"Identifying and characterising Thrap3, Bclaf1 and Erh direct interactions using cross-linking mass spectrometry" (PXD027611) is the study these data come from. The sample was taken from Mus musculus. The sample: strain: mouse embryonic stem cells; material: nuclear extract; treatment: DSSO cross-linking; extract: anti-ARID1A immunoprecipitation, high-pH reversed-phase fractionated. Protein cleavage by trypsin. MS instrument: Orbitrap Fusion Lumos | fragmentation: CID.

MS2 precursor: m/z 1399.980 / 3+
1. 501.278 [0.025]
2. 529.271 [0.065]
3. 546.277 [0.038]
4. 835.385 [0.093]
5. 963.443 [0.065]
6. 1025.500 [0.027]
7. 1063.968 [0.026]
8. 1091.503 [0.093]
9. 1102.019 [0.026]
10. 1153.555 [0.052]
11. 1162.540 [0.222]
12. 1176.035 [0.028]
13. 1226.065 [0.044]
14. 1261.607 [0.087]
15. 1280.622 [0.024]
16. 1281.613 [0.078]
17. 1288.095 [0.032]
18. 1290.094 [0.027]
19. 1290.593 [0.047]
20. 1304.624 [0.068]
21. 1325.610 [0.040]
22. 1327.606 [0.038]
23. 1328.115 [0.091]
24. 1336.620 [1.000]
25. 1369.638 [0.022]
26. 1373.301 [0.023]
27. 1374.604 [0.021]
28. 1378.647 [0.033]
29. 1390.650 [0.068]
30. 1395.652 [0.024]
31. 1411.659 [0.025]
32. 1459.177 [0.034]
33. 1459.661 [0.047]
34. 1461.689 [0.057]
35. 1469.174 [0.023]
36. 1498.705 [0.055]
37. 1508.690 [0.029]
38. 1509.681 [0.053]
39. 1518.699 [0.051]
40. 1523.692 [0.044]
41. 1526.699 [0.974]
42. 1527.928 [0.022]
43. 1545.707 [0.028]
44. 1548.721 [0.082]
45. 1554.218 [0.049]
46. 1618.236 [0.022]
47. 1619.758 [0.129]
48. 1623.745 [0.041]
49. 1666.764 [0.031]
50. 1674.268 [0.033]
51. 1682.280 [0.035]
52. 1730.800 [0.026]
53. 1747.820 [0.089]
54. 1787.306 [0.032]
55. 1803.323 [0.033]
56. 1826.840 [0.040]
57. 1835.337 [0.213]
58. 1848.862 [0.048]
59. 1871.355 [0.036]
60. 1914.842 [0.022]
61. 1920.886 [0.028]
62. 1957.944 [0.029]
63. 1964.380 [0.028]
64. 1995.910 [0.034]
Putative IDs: {"DRVSAPPGSSAQQNMPPQM(ox)MGGPIQASAEVAQQGTMWQGR": "leaning", "DRVSAPPGSSAQQNMPPQMM(ox)GGPIQASAEVAQQGTMWQGR": "doubtful"}
The peaks do not settle the modification site.
Observed mass: 4196.918 Da
Fragment ions (top candidate):
- a5, 501.278
- b5, 529.271
- y4, 546.277
- y7, 835.385
- y8, 963.443
- b11, 1025.500
- b20++, 1063.968
- y9, 1091.503
- y21++, 1102.019
- b12, 1153.555
- y10, 1162.540
- b24++, 1226.065
- y11, 1261.607
- b13, 1281.613
- y24++, 1288.095
- b25++, 1290.094
- b25++ iso1, 1290.593
- y25-CH4SO++, 1304.624
- b26++, 1325.610
- y25-H2O++, 1327.606
- y25-NH3++, 1328.115
- y25++, 1336.620
- precursor-CH4SO+++, 1378.647
- y12, 1390.650
- b14, 1395.652
- y13, 1461.689
- b29++, 1469.174
- a15, 1498.705
- b15-H2O, 1508.690
- b15-NH3, 1509.681
- b30++, 1518.699
- b15, 1526.699
- b31-NH3++, 1545.707
- y14, 1548.721
- b31++, 1554.218
- b32++, 1618.236
- y15, 1619.758
- b16, 1623.745
- b33++, 1682.280
- y16-NH3, 1730.800
- y16, 1747.820
- y35-CH4SO++, 1803.323
- b36++, 1826.840
- y35++, 1835.337
- b18, 1848.862
- y18, 1957.944
- b19, 1995.910